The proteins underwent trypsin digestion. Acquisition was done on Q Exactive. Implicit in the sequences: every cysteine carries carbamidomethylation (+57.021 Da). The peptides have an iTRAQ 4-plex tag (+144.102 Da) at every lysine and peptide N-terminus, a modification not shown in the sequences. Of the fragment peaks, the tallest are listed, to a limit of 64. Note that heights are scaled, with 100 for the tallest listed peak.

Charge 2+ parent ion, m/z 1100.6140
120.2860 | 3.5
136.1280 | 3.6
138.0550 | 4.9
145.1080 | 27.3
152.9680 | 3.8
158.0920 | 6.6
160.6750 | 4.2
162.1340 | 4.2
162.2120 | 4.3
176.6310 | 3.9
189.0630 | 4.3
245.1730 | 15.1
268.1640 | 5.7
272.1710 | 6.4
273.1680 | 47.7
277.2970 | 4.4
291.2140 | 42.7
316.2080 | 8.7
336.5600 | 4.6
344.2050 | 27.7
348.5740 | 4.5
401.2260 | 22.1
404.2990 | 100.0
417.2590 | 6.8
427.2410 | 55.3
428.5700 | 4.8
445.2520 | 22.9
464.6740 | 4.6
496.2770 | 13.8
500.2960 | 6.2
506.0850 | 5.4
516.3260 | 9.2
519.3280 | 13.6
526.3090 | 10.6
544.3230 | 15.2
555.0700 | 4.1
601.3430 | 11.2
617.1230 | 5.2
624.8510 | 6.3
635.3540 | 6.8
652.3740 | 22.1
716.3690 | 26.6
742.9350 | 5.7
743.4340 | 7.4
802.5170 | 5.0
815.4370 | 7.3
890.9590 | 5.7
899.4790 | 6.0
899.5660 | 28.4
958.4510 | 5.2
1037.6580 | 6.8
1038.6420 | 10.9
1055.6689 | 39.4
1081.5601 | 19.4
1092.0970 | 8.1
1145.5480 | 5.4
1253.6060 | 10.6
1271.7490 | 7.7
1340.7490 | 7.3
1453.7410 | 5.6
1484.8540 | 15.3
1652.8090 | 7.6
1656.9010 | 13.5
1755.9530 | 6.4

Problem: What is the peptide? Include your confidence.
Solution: QATVGDVNTDRPGLLDLK
Est. probability: 0.99

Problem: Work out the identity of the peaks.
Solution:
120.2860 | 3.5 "n/a"
136.1280 | 3.6 "n/a"
138.0550 | 4.9 "n/a"
145.1080 | 27.3 "tag ion"
152.9680 | 3.8 "n/a"
158.0920 | 6.6 "n/a"
160.6750 | 4.2 "n/a"
162.1340 | 4.2 "n/a"
162.2120 | 4.3 "n/a"
176.6310 | 3.9 "n/a"
189.0630 | 4.3 "n/a"
245.1730 | 15.1 "a1"
268.1640 | 5.7 "PGL internal"
272.1710 | 6.4 "n/a"
273.1680 | 47.7 "b1"
277.2970 | 4.4 "n/a"
291.2140 | 42.7 "y1"
316.2080 | 8.7 "a2"
336.5600 | 4.6 "n/a"
344.2050 | 27.7 "b2"
348.5740 | 4.5 "n/a"
401.2260 | 22.1 "n/a"
404.2990 | 100.0 "y2"
417.2590 | 6.8 "a3"
427.2410 | 55.3 "b3-H2O"
428.5700 | 4.8 "n/a"
445.2520 | 22.9 "b3"
464.6740 | 4.6 "n/a"
496.2770 | 13.8 "PGLLD internal"
500.2960 | 6.2 "n/a"
506.0850 | 5.4 "n/a"
516.3260 | 9.2 "a4"
519.3280 | 13.6 "y3"
526.3090 | 10.6 "b4-H2O"
544.3230 | 15.2 "b4"
555.0700 | 4.1 "n/a"
601.3430 | 11.2 "b5"
617.1230 | 5.2 "n/a"
624.8510 | 6.3 "n/a"
635.3540 | 6.8 "n/a"
652.3740 | 22.1 "n/a"
716.3690 | 26.6 "b6"
742.9350 | 5.7 "y12^2+"
743.4340 | 7.4 "y12^2+ 13C"
802.5170 | 5.0 "y6"
815.4370 | 7.3 "b7"
890.9590 | 5.7 "n/a"
899.4790 | 6.0 "n/a"
899.5660 | 28.4 "y7"
958.4510 | 5.2 "n/a"
1037.6580 | 6.8 "y8-H2O"
1038.6420 | 10.9 "y8-NH3"
1055.6689 | 39.4 "y8"
1081.5601 | 19.4 "n/a"
1092.0970 | 8.1 "prec-NH3^2+"
1145.5480 | 5.4 "b10"
1253.6060 | 10.6 "n/a"
1271.7490 | 7.7 "y10"
1340.7490 | 7.3 "n/a"
1453.7410 | 5.6 "n/a"
1484.8540 | 15.3 "y12"
1652.8090 | 7.6 "n/a"
1656.9010 | 13.5 "y14"
1755.9530 | 6.4 "n/a"